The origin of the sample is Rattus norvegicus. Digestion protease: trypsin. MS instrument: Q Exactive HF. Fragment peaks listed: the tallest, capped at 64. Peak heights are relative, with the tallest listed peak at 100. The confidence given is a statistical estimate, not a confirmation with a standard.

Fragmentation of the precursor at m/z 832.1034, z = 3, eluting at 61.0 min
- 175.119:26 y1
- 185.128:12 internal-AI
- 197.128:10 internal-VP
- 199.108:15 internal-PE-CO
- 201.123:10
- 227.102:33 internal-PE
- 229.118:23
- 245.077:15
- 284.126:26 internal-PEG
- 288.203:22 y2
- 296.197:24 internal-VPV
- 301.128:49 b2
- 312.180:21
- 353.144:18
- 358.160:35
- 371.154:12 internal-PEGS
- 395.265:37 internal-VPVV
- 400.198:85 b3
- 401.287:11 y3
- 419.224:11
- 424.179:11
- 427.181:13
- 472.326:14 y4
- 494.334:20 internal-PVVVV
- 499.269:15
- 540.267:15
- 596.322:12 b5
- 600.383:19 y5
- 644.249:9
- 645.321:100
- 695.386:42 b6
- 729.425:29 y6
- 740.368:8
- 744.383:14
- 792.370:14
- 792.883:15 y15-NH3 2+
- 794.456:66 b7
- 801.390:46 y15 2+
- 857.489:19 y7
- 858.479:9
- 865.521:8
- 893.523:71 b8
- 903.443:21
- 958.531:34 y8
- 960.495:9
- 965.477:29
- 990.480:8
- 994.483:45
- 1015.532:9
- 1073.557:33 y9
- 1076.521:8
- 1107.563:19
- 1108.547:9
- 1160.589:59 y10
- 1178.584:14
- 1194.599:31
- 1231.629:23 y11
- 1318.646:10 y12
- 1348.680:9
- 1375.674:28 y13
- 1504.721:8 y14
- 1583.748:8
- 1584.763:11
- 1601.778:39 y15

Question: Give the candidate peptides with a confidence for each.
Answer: YHVPVVVVPEGSASDTQEQAILR
Confidence: secure, 99%
Other contenders: none

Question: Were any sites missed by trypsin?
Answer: No.

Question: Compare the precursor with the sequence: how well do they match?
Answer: theoretical_mz=832.1027; error=+0.8 ppm.